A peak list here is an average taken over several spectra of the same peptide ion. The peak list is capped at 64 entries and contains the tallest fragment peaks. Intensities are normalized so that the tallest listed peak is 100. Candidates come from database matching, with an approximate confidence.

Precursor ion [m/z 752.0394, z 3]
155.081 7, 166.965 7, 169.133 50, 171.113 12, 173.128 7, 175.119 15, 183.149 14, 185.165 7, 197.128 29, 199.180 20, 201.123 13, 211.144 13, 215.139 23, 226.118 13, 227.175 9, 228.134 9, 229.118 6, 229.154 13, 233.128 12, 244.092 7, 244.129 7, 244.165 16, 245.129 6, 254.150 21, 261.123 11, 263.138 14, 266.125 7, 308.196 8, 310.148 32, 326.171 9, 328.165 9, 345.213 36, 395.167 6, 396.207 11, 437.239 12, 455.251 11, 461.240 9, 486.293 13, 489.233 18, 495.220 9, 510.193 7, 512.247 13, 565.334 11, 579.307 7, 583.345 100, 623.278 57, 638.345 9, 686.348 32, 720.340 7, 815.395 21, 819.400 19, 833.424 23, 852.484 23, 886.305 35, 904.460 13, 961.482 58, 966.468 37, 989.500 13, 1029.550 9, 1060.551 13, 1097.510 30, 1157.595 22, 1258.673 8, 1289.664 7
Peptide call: LDEHQPVFMPVGAFCPPLEK
How sure: almost certain
Modifications: none
Bonds covered: 13 of 19
Protein match: Uncharacterized protein YbiB (ybiB, P30177)
Position in protein: 148-167
Explained peaks: 169.133 internal PV-CO; 183.149 internal PL-CO; 197.128 internal PV; 201.123 a2; 211.144 internal PL; 226.118 internal QP; 228.134 internal VGA; 229.118 b2; 254.150 internal PVG; 266.125 internal HQ; 308.196 internal PPL; 328.165 internal MPV; 395.167 internal EHQ; 437.239 internal PPLE; 486.293 y4; 495.220 b4; 510.193 internal DEHQ; 565.334 y5-H2O; 579.307 y11++; 583.345 y5; 623.278 b5; 686.348 y6; 819.400 b7; 833.424 y7; 904.460 y8; 961.482 y9; 966.468 b8; 1060.551 y10; 1097.510 b9; 1157.595 y11

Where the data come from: Sample origin: Escherichia coli. Precursor fragmentation: HCD.